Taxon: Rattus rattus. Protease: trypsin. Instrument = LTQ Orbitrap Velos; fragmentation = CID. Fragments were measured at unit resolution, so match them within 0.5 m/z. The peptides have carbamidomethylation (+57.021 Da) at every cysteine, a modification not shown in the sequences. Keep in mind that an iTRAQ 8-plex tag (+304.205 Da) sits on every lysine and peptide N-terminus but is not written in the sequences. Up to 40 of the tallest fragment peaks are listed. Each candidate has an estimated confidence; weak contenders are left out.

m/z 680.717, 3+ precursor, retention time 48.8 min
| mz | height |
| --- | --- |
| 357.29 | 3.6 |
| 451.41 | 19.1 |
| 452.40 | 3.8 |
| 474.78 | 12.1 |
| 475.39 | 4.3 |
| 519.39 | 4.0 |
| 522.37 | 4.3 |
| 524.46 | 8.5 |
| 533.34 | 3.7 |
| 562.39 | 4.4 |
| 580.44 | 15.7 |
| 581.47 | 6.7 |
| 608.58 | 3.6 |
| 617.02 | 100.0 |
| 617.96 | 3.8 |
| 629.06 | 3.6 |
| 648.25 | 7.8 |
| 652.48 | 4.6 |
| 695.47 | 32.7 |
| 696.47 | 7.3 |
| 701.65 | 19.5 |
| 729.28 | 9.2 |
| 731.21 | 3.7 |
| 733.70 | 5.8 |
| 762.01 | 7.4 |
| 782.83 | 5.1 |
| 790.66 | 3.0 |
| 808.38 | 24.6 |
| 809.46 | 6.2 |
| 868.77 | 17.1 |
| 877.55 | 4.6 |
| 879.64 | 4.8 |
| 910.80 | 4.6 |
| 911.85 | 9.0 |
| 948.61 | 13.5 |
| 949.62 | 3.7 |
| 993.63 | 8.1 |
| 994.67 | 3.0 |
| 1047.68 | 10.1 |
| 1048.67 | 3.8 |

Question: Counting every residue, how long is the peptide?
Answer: The peptide is 13 residues long.

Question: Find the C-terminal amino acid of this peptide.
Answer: Lysine, symbol K.

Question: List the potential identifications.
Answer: TIETQAVNALDEK (confidence 0.99)

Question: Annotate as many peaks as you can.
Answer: y1 451.41, y2 580.44, y3 695.47, y5 879.64, y6 993.63, b2 519.39, b5 877.55, b6 948.61, b6(2+) 474.78, b7 1047.68, b7(2+) 524.46, b9(2+) 617.02, b11(2+) 731.21, y2-18 562.39, y1 isotope 452.40, y3 isotope 696.47, b6 isotope 949.62, y6 isotope 994.67, b7 isotope 1048.67

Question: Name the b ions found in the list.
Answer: b2, b5, b6, b7, b9 and b11.

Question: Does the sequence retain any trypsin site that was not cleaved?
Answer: No.

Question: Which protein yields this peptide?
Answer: Leucine zipper transcription factor-like protein 1 (Lztfl1, Q562C6, Rattus norvegicus), residues 170 to 182.

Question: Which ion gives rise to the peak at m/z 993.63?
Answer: At m/z 993.63: y6, corresponding to the last 6 residues (NALDEK), charge 1+.